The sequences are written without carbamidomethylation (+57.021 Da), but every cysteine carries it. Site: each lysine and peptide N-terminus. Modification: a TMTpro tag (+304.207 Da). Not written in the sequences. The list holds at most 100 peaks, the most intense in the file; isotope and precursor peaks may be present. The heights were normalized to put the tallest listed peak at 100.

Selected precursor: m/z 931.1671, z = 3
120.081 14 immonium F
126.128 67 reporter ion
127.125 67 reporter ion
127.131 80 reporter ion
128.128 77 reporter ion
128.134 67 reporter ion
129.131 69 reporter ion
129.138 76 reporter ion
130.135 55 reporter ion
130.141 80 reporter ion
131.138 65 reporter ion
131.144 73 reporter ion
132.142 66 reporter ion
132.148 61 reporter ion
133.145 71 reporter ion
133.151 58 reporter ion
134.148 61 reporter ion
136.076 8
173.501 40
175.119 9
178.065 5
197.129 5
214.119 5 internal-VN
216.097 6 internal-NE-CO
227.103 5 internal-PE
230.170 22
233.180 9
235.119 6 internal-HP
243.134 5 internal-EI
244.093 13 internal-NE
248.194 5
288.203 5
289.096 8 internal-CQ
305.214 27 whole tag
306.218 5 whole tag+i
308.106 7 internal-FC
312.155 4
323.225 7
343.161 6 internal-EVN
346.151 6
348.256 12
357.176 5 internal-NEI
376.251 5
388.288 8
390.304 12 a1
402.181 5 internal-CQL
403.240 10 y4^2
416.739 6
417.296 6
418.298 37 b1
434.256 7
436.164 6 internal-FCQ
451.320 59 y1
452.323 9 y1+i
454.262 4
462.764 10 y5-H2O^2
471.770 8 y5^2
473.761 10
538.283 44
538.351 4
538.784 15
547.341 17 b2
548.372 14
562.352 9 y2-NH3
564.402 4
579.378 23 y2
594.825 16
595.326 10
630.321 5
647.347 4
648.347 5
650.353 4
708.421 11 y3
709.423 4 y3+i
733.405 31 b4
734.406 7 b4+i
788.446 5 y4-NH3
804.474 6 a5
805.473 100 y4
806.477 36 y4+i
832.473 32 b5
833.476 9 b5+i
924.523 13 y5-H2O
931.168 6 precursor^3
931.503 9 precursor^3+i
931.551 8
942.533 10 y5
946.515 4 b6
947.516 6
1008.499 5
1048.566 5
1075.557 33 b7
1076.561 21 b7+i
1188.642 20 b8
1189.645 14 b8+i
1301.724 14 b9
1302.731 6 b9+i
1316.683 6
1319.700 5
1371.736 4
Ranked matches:
* IEGEVNEILFCQLHPEQK | 99%
Mods: only the fixed ones | Calculated mass: 2790.4871 Da | Intensity explained: 84% | Bond coverage: 13 of 17 | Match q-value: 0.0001 | Protein match: eEF1A lysine and N-terminal methyltransferase (Mettl13, A0A8I5ZV13) | Residues: 648-665 | Precursor neutral mass: 2790.479 Da

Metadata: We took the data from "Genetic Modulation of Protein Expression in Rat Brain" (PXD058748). Biological source: Rattus norvegicus. The sample: material: whole brain. Enzyme used for proteolysis: trypsin. Run on Orbitrap Fusion, fragmented with HCD.